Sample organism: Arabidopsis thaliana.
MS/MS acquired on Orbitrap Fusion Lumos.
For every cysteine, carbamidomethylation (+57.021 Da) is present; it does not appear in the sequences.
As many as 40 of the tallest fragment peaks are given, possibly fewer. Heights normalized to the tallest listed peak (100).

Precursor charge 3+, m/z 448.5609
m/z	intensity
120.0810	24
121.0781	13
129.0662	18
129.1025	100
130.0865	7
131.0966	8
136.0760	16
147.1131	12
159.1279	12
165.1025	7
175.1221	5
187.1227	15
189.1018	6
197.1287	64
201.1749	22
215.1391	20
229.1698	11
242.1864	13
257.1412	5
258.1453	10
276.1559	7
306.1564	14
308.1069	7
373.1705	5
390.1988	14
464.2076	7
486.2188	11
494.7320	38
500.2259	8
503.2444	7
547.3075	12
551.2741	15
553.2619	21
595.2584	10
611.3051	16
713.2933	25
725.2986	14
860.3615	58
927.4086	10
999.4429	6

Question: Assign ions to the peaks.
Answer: y1 at 147.11; y2 at 276.16; y3 at 390.20; y4 at 553.26; y5 at 713.29; y6 at 860.36; y7++ at 494.73; y8++ at 551.27; y1-H2O at 129.10; y1-NH3 at 130.09; y2-H2O at 258.15; y3-NH3 at 373.17; y7-NH3++ at 486.22; a2 at 215.14; internal LK at 242.19; internal FC at 308.11; immonium F at 120.08; immonium Y at 136.08

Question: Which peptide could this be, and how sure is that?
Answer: EILKFCYNEK, 0.99

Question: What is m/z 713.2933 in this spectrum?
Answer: What appears at m/z 713.2933 is y5, namely the last 5 residues (CYNEK), charge 1+.

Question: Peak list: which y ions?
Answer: y1, y2, y3, y4, y5, y6, y7 and y8.